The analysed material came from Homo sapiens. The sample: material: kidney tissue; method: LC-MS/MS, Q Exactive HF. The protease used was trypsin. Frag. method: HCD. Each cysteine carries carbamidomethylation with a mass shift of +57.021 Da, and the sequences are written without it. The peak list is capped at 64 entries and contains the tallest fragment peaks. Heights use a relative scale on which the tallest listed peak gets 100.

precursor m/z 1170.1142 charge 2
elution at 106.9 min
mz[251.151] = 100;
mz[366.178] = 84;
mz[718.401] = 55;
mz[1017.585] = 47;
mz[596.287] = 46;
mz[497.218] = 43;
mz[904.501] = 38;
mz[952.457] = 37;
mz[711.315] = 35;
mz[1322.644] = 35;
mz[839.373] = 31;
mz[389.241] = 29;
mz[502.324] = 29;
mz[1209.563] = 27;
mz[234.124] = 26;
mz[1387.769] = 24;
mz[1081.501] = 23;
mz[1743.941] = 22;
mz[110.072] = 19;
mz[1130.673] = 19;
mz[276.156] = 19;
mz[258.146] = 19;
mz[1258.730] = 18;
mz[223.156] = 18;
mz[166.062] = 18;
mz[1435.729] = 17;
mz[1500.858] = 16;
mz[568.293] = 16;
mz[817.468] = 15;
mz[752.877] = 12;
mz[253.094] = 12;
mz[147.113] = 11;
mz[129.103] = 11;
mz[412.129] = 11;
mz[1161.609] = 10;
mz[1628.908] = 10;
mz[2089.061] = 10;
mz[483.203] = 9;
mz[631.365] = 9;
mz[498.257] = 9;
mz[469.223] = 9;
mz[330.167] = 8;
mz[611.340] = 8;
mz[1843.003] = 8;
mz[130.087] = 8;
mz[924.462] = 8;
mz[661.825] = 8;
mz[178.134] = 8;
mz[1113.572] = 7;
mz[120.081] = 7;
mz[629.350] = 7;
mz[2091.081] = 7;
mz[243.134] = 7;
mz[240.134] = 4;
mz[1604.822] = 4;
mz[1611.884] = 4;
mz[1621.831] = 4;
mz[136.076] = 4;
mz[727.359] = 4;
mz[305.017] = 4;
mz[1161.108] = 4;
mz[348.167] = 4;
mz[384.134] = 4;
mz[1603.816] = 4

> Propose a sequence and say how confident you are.
LHDMVDQLEQILSVSELLEK, very high, 99%

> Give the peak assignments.
110.072  immonium H
129.103  y1-H2O
130.087  y1-NH3
147.113  y1
223.156  a2
243.134  int. LE
251.151  b2
253.094  int. HD
258.146  y2-H2O
276.156  y2
330.167  int. SEL
348.167  b3-H2O
366.178  b3
384.134  int. HDM
389.241  y3
469.223  a4
483.203  int. HDMV
497.218  b4
502.324  y4
568.293  a5
596.287  b5
631.365  y5
661.825  b11²⁺
711.315  b6
718.401  y6
752.877  b13-H2O²⁺
817.468  y7
839.373  b7
904.501  y8
924.462  a8
952.457  b8
1017.585  y9
1081.501  b9
1113.572  y19²⁺
1130.673  y10
1161.108  p-H2O²⁺
1161.609  p-NH3²⁺
1209.563  b10
1258.730  y11
1322.644  b11
1387.769  y12
1435.729  b12
1500.858  y13
1603.816  b14-H2O
1604.822  b14-H2O 13C
1611.884  y14-NH3
1621.831  b14
1628.908  y14
1743.941  y15
1843.003  y16
2089.061  y18

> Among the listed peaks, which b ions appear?
b2, b3, b4, b5, b6, b7, b8, b9, b10, b11, b12 and b14.

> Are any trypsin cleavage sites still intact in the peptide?
None.